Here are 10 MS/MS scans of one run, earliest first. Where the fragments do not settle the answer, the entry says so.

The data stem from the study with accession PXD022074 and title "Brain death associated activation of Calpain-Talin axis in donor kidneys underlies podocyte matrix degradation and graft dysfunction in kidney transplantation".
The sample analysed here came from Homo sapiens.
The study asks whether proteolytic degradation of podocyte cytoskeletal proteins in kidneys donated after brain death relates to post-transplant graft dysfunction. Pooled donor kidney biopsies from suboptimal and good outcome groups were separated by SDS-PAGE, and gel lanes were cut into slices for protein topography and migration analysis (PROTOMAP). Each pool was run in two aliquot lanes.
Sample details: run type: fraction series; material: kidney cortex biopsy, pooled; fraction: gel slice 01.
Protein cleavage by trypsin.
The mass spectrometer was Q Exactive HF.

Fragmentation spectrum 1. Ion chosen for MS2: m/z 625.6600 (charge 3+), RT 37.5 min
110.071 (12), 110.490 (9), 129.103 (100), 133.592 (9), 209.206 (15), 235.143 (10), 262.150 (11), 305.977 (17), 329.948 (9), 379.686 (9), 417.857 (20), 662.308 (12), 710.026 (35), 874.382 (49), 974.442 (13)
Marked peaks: 262.150 (y_2 +SR) | 662.308 (y_6) | 874.382 (y_8 +PD)
Candidate sequences:
* KMTEVVLKAPDSSPESR selected as M+1 (uncertain)

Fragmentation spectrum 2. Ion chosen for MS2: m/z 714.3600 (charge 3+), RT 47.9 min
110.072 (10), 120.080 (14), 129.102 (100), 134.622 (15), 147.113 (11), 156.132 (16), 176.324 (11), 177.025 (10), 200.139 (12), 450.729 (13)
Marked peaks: 147.113 (y_1 +K) | 129.102 (b_2++ +KK) | 110.072 (imm H) | 120.080 (imm F)
Candidate sequences:
* KKFYIFSQFM[Oxidation]YDEHIK selected as M+1 (uncertain)

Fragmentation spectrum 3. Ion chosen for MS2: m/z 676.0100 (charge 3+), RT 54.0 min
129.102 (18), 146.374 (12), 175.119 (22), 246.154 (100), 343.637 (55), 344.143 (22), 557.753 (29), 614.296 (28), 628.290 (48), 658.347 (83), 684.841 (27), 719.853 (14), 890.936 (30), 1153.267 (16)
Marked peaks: 175.119 (y_1 +R) | 246.154 (y_2 +A) | 658.347 (y_6) | 343.637 (b_5++) | 628.290 (b_11++) | 684.841 (b_12++ +L) | 890.936 (b_16++)
Candidate sequences:
* C[Pyro-carbamidomethyl]RRDDGTGQLLLPLSDAR (outside chance)

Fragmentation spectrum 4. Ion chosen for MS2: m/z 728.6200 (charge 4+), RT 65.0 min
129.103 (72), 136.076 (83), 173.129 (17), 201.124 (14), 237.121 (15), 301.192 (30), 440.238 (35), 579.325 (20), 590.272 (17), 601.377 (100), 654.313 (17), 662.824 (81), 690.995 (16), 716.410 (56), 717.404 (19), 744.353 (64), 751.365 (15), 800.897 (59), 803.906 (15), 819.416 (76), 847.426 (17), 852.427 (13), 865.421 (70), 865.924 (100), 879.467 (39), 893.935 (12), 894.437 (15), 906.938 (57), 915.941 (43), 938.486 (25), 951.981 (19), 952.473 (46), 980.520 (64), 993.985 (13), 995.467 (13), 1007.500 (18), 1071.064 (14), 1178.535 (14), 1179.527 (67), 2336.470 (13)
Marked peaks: -
Candidate sequences: no confident match

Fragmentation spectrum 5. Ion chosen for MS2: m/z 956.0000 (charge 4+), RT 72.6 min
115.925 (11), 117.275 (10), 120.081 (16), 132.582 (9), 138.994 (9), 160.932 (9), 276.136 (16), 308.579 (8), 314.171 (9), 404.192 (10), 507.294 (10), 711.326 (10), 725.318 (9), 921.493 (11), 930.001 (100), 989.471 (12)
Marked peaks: 930.001 (y_16++) | 276.136 (b_2 +FQ) | 404.192 (b_3 +Q) | 921.493 (y_16-NH3++) | 314.171 (LAE internal) | 507.294 (PPALQ internal) | 120.081 (imm F)
Candidate sequences:
* FQQLANISM[Oxidation]SGNNLAEILPPALQDIKELQHDVQK selected as M+2 (uncertain)
* FQQLANISM[Oxidation]SGNN[Deamidated]LAEILPPALQDIKELQHDVQK selected as M+1 (outside chance)
* FQQLANISM[Oxidation]SGN[Deamidated]NLAEILPPALQDIKELQHDVQK selected as M+1 (outside chance)
* FQQLAN[Deamidated]ISM[Oxidation]SGNNLAEILPPALQDIKELQHDVQK selected as M+1 (outside chance)
Deamidation and a 13C precursor both add about 1 Da.

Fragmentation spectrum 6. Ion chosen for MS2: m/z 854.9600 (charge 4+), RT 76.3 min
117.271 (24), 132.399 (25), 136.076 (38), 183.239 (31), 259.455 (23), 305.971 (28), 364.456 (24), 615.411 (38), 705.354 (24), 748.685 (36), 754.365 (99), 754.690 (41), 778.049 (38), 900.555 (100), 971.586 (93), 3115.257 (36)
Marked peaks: 615.411 (y_5) | 900.555 (y_8 +GID) | 971.586 (y_9 +A) | 705.354 (b_18+++) | 754.365 (b_19+++ +M[Oxidation]) | 778.049 (b_20+++ +A)
Candidate sequences:
* EQAWQRPDGQPATREHLLM[Oxidation]ALAGIDTLLIR selected as M+1 (outside chance)
* EQAWQRP[Oxidation]DGQPATREHLLMALAGIDTLLIR selected as M+1 (outside chance)
* EQAWQRPDGQP[Oxidation]ATREHLLMALAGIDTLLIR selected as M+1 (outside chance)
The site of the modification is ambiguous.

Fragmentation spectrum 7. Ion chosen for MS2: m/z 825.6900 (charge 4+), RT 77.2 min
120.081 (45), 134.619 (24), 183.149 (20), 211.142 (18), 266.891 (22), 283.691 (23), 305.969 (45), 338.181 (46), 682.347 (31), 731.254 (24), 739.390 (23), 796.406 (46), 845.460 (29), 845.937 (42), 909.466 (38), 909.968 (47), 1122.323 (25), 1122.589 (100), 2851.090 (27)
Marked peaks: 338.181 (y_2 +YR) | 1122.589 (y_9) | 739.390 (b_14++) | 796.406 (b_16++ +GG) | 845.937 (b_17++ +V) | 909.968 (b_18++ +Q) | 120.081 (imm F)
Candidate sequences:
* AVLTHSIQ[Deamidated]SAMHSIGGVQVLFPLFAQLDYR (outside chance)
* AVLTHSIQSAMHSIGGVQVLFPLFAQLDYR selected as M+1 (outside chance)
Deamidation and a 13C precursor both add about 1 Da.

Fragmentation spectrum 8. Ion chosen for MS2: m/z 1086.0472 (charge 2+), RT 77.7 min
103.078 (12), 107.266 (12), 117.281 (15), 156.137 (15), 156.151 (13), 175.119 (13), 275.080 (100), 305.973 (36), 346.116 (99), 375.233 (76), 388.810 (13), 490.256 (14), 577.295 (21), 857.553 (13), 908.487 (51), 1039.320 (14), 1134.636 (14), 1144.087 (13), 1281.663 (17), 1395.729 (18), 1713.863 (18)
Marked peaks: 175.119 (y_1 +R) | 375.233 (y_3 +SL) | 490.256 (y_4 +N[Deamidated]) | 577.295 (y_5 +S) | 908.487 (y_8 +FAL) | 1134.636 (y_10 +LI) | 275.080 (b_2 +NC[Carbamidomethyl]) | 346.116 (b_3 +A)
Candidate sequences:
* NC[Carbamidomethyl]AISTENFLIFALSN[Deamidated]SLR (probable)
Species: Homo sapiens

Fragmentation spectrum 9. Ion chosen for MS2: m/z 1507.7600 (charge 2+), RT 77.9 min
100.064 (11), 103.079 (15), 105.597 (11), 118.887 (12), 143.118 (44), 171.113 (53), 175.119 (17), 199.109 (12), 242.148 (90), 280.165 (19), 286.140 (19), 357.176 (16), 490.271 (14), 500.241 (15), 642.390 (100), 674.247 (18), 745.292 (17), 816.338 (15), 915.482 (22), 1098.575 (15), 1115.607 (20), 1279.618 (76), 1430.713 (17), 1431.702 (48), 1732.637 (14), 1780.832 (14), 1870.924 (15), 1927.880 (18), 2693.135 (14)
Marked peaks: 175.119 (y_1 +R) | 642.390 (y_5) | 915.482 (y_8 +SGE) | 1115.607 (y_10 +SL) | 1430.713 (y_12 +WE) | 171.113 (b_2 +GI) | 242.148 (b_3 +A) | 1098.575 (y_10-NH3) | 143.118 (a_2) | 286.140 (AVD internal)
Candidate sequences:
* GIAVDPTVGYLFFSDWESLSGEPKLER selected as M+2 (probable)
Species: Homo sapiens

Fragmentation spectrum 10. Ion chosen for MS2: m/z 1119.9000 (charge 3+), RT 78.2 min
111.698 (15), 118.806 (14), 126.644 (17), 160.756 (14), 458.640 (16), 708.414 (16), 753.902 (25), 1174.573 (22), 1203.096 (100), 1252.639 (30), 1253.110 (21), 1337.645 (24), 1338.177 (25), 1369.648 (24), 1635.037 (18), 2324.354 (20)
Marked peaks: 753.902 (y_12++) | 1174.573 (y_20++) | 1203.096 (y_21++ +G) | 1252.639 (y_22++ +V) | 1369.648 (y_24++ +SM[Oxidation])
Candidate sequences:
* TVFASISM[Oxidation]VGPSMNLALDWISRNLYSTNPR selected as M+1 (uncertain)